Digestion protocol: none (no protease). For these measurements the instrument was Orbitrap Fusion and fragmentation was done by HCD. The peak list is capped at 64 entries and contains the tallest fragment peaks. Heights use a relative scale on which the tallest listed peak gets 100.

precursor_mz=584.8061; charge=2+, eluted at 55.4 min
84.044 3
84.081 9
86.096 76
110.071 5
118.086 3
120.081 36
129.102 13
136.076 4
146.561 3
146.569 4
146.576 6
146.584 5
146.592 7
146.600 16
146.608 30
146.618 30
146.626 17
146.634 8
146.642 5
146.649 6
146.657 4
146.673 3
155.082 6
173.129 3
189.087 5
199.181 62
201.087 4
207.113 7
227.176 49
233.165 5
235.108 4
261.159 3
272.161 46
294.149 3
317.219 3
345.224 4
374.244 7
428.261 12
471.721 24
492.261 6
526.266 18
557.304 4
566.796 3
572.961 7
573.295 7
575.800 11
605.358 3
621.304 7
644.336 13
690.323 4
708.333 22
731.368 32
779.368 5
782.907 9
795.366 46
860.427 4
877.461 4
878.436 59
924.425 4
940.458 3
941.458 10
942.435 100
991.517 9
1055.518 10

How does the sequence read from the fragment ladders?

The neutral mass is 1167.598 Da for the 2+ precursor at m/z 584.8061.

With water plus a proton (19.018) as the starting point, the y ladder from the C-terminus reads:
y1 118.086: +99.068 = V
y3 345.224: +227.138 = tentatively A + R, or L/I + N, or Q + V, order unknown
y4 492.261: +147.037 = M(+15.99)
y5 621.304: +129.043 = E
y6 708.333: +87.029 = S
y7 795.366: +87.033 = S
y8 942.435: +147.069 = F
y9 1055.518: +113.083 = L/I
The last y ion falls 113.09 short of MH+, which corresponds to L/I

b series, read from the N-terminus, beginning at a proton (1.007):
b2 227.176: +226.169 = perhaps L/I + L/I
b3 374.244: +147.068 = F

So far the sequence reads LLFSSEM[Oxidation]<227.138>V, with masses in place of the unread parts. Any L could be I.

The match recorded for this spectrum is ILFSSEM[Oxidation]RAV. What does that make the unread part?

227.138 Da is RA, whose residues add up to 227.138.
Calculated mass 1167.596 Da; observed 1167.598 Da.

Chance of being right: 0.99
Assigned peaks:
m/z 84.044: imm E-H2O
m/z 86.096: imm L/I
m/z 118.086: y1+
m/z 120.081: imm F
m/z 199.181: a2+
m/z 207.113: internal FS-CO
m/z 227.176: b2+
m/z 233.165: internal LF-CO
m/z 235.108: internal FS
m/z 261.159: internal LF
m/z 345.224: y3+
m/z 374.244: b3+
m/z 428.261: y4-CH4SO+
m/z 471.721: y8++
m/z 492.261: y4+
m/z 526.266: b9++
m/z 557.304: y5-CH4SO+
m/z 575.800: precursor-H2O++
m/z 621.304: y5+
m/z 644.336: y6-CH4SO+
m/z 690.323: y6-H2O+
m/z 708.333: y6+
m/z 731.368: y7-CH4SO+
m/z 795.366: y7+
m/z 878.436: y8-CH4SO+
m/z 924.425: y8-H2O+
m/z 942.435: y8+
m/z 991.517: y9-CH4SO+
m/z 1055.518: y9+